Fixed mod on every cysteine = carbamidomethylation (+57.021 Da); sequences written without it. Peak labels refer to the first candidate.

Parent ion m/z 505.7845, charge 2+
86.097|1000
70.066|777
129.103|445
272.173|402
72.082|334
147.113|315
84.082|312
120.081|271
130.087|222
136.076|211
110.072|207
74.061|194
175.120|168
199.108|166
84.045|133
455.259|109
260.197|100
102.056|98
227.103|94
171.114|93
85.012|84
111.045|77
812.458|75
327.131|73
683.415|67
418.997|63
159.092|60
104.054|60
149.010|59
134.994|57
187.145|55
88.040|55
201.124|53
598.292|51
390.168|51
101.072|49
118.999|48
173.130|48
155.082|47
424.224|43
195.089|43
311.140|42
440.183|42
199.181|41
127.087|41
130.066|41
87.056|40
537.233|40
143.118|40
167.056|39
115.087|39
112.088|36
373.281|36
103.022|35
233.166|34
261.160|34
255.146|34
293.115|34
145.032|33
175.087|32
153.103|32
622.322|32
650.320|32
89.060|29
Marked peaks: y1 +K (147.113), y2 +L (260.197), y3 +L (373.281), y5 +YF (683.415), y6 +E (812.458), y7 2+ +P (455.259), b2 +TP (199.108), y1-H2O (129.103), y1-NH3 (130.087), a1 (74.061), a2 (171.114), internal PE (227.103), internal FL-CO (233.166), internal FL (261.160), internal EY (293.115), internal YF (311.140), internal PEY (390.168), internal YFL (424.224), internal EYF (440.183), internal PEYF (537.233), internal PEYFL (650.320), imm(P) (70.066), imm(E-H2O) (84.045), imm(K-NH3) (84.082), imm(L/I) (86.097), imm(E) (102.056), imm(F) (120.081), imm(Y) (136.076)
Match: TPEYFLLK (very strong, 99%)
Mods: none
Formula: C50H75N9O13
Precursor mass error: +5.9 ppm
Explained intensity: 66%
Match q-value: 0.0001
From protein: D-alanine--D-alanine ligase (ddlA, Q1Q6C5)

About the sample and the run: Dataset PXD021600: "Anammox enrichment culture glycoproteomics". The study covers Candidatus Kuenenia stuttgartensis and Candidatus Brocadia sapporoensis. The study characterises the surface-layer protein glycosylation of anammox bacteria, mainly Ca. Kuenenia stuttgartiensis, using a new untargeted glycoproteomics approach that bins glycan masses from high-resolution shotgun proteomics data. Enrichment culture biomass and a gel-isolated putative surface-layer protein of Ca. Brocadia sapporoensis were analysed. Digestion was done with trypsin. Run on Q Exactive, fragmented with HCD.